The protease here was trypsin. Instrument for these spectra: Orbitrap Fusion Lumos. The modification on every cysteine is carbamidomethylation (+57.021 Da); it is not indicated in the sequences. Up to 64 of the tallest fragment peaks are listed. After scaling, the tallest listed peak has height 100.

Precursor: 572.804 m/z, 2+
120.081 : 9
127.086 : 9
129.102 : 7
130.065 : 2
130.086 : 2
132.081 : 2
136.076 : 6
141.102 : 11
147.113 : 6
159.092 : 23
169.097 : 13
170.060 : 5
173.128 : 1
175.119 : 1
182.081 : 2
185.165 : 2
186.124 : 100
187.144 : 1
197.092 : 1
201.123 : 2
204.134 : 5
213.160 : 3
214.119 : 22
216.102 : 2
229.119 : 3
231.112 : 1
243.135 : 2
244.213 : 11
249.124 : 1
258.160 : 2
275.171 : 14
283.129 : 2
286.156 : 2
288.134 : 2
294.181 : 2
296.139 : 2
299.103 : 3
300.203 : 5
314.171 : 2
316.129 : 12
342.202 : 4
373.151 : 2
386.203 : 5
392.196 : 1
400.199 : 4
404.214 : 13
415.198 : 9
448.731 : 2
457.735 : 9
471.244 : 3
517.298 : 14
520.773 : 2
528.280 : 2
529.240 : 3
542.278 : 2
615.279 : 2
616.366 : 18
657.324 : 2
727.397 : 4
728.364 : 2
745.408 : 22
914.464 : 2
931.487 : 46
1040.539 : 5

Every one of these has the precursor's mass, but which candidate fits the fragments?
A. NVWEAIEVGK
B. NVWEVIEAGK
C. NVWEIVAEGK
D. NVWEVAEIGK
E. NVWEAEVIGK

Option B, NVWEVIEAGK. Matched b and y ion counts: 8 for A, 11 for B, 9 for C, 9 for D and 8 for E.

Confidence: 99%
Annotation: [(147.113, "y1"), (204.134, "y2"), (275.171, "y3"), (404.214, "y4"), (517.298, "y5"), (616.366, "y6"), (745.408, "y7"), (931.487, "y8"), (214.119, "b2"), (400.199, "b3"), (529.240, "b4"), (129.102, "y1-H2O"), (130.086, "y1-NH3"), (386.203, "y4-H2O"), (727.397, "y7-H2O"), (914.464, "y8-NH3"), (457.735, "y8-NH3²⁺"), (197.092, "b2-NH3"), (186.124, "a2"), (185.165, "int VI-CO"), (201.123, "int EV-CO"), (213.160, "int VI"), (229.119, "int EV"), (243.135, "int IE"), (258.160, "int VW-CO"), (286.156, "int VW"), (288.134, "int WE-CO"), (314.171, "int IEA"), (316.129, "int WE"), (342.202, "int EVI"), (415.198, "int VWE"), (471.244, "int EVIE"), (528.280, "int WEVI"), (159.092, "Imm-W")]